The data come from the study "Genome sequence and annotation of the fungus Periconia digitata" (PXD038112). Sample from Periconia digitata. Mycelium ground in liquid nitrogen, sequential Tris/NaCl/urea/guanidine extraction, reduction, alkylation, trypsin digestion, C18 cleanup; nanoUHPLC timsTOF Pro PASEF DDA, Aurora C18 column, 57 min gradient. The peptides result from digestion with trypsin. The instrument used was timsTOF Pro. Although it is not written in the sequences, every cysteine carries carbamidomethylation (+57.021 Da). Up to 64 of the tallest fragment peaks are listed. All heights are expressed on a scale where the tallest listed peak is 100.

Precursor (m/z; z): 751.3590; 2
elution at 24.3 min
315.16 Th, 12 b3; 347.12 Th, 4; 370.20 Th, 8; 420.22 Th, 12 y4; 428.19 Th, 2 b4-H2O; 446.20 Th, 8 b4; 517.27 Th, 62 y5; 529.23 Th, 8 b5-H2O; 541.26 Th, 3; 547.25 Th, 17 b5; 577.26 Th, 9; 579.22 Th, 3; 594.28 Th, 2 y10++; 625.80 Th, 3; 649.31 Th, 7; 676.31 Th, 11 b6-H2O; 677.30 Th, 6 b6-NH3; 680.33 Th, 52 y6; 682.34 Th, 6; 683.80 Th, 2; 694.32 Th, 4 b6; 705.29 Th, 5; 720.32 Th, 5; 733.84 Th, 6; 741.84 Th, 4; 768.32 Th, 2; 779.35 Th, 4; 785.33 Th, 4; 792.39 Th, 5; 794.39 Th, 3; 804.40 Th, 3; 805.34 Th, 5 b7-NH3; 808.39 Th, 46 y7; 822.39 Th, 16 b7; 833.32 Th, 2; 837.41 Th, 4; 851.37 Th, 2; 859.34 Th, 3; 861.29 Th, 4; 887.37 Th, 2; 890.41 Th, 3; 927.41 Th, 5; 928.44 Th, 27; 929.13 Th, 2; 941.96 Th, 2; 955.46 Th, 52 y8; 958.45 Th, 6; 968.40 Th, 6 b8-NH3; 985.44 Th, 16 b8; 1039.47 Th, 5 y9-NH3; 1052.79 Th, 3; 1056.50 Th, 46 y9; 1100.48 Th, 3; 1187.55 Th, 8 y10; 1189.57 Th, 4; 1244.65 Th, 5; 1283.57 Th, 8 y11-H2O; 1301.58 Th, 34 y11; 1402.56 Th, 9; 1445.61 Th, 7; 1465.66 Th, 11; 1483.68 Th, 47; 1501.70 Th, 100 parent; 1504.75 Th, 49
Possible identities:
  VTNMTFQYPGTSR	very strong, 99%
Modifications: none | Monoisotopic mass: 1500.7031 Da | Precursor error: +0.2 ppm | Explained intensity: 65% | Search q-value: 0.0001 | Source protein: Elongation factor 3 (PDIGIT_LOCUS7130, A0A9W4UFS0) | Location: 687-699 | Species: Periconia digitata | Measured neutral mass: 1500.703 Da